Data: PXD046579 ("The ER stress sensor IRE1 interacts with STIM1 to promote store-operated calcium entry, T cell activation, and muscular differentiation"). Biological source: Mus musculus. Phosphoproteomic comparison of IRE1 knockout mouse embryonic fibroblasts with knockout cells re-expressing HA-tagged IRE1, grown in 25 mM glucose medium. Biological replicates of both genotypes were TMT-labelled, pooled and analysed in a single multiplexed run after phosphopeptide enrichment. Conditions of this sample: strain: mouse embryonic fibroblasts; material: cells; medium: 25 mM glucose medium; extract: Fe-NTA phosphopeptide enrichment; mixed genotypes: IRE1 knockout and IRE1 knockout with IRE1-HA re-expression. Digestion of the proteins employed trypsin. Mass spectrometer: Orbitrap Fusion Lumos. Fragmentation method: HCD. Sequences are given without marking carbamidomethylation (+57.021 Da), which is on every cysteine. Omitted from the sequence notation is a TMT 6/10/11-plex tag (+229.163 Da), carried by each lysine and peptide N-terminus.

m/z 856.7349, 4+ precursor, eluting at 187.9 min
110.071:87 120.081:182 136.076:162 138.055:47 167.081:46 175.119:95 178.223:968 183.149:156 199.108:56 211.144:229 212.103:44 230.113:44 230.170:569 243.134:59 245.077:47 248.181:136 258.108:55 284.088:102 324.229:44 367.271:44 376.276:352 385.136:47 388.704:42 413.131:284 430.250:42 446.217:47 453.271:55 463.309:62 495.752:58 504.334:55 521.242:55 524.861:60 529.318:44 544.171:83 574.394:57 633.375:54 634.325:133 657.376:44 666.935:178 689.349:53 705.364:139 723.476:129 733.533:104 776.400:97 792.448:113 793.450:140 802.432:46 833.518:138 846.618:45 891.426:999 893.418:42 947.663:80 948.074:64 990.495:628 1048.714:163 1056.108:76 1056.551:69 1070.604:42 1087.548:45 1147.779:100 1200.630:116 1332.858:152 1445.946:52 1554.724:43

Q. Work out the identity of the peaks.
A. imm. Y (136.076), int PL-28 (183.149), int PL (211.144), int GTA-18 (212.103), int GTA (230.113), cleaved tag (230.170), int IE (243.134), int AAD (258.108), int PLI (324.229), y2^2 (367.271), y1 (376.276), int PLIE (453.271), b2 (521.242), y5^2 (524.861), y6^2 (574.394), b3 (634.325), y8^2 (666.935), b4 (705.364), y9^2 (723.476), y2 (733.533), b5 (776.400), y11^2 (833.518), y3 (846.618), b6 (891.426), y4 (947.663), y14^2 (948.074), b7 (990.495), y5 (1048.714), y16^2 (1056.108), b8 (1087.548), y6 (1147.779), b9 (1200.630), y8 (1332.858), y9 (1445.946)

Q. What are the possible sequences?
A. MCLAADVPLIESGTAGYLGQVTTIKK
Certainty: 99%